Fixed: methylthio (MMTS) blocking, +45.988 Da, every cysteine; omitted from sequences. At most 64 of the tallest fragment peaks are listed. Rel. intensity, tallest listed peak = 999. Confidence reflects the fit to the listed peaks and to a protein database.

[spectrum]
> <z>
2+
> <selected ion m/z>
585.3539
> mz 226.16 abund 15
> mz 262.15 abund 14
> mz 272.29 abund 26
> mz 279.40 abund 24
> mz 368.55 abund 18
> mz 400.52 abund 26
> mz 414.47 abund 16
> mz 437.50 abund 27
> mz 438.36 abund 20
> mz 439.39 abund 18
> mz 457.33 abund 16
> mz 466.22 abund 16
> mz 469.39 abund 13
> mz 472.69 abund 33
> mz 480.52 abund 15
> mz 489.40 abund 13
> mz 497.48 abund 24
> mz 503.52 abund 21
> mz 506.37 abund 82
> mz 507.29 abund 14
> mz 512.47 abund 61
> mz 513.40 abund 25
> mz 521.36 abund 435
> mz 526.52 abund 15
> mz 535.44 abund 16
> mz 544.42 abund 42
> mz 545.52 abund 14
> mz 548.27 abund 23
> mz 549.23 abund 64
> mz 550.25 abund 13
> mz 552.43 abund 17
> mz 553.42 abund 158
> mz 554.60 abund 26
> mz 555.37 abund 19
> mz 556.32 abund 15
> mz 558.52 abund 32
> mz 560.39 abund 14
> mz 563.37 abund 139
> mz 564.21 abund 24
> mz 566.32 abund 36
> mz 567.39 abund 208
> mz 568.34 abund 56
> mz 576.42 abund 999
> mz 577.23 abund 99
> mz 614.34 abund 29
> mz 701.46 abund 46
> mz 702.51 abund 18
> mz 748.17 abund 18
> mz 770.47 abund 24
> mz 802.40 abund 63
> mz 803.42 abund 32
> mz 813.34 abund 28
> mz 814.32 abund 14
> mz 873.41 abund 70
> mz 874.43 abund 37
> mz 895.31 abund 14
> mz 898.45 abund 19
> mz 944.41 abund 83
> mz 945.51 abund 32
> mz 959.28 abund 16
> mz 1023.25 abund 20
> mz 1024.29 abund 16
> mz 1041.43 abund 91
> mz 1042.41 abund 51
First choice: KPAATSTLKPR
Probability correct: 99%
Competing matches: none found
Mods: none | Formula: C51H92N16O15 | Precursor mass error: +0.4 ppm | Cleavages seen: 7 of 10 | From protein: PPM-type phosphatase domain-containing protein (BEMITA_LOCUS9296, A0A9P0CCE9) | Protein positions: 1269-1279 | Residues the ladder does not order: T7-L8, K9-R11
Annotation: precursor-H2O++ 576.42, y10++ 521.36, y10 1041.43, y9 944.41, y8 873.41, y7 802.40, y10 isotope 1042.41, y6 701.46, y8 isotope 874.43, y9++ 472.69, y7 isotope 803.42, y9 isotope 945.51, y5 614.34, b8 770.47, y6 isotope 702.51

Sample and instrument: The sample derives from Bemisia tabaci. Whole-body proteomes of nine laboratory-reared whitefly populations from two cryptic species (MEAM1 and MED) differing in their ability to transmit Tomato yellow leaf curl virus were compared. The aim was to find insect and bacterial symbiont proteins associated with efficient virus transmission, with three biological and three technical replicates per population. Recorded for this sample: material: whole adult insects; medium: cotton seedlings. Peptides were produced with trypsin as the protease. Measurements were performed with LTQ Orbitrap Velos as the instrument. Fragment tolerance: 0.5 m/z.